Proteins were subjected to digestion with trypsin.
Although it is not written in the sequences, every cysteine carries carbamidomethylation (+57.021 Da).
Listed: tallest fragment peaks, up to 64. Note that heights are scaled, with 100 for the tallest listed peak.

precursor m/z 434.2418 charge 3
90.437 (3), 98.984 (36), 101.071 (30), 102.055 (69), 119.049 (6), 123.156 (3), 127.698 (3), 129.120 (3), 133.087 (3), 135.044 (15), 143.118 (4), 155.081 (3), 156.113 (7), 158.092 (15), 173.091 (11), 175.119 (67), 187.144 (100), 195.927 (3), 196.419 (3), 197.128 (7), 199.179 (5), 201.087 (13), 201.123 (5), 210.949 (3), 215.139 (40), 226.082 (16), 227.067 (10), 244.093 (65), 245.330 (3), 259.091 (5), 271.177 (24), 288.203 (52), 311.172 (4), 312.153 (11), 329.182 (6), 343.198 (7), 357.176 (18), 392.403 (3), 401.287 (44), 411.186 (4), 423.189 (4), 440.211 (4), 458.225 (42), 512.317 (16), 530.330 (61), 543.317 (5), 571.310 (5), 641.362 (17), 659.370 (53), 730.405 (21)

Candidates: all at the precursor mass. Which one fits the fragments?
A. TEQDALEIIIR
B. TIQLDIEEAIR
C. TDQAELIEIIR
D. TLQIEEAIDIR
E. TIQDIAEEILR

The peptide is TIQDIAEEILR (E). Count of matched b and y ions: 3 for A, 6 for B, 4 for C, 4 for D and 10 for E.

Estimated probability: 99%
Marked peaks:
y1 175.12
y2 288.20
y3 401.29
y4 530.33
y5 659.37
y6 730.41
b2 215.14
b3 343.20
b4 458.23
b5 571.31
y1-NH3 158.09
y2-NH3 271.18
y4-H2O 512.32
y5-H2O 641.36
b2-H2O 197.13
b4-H2O 440.21
a2 187.14
a5 543.32
internal AE-CO 173.09
internal AE 201.09
internal QD 244.09
internal EE 259.09
internal IQD 357.18
imm. Q 101.07
imm. E 102.06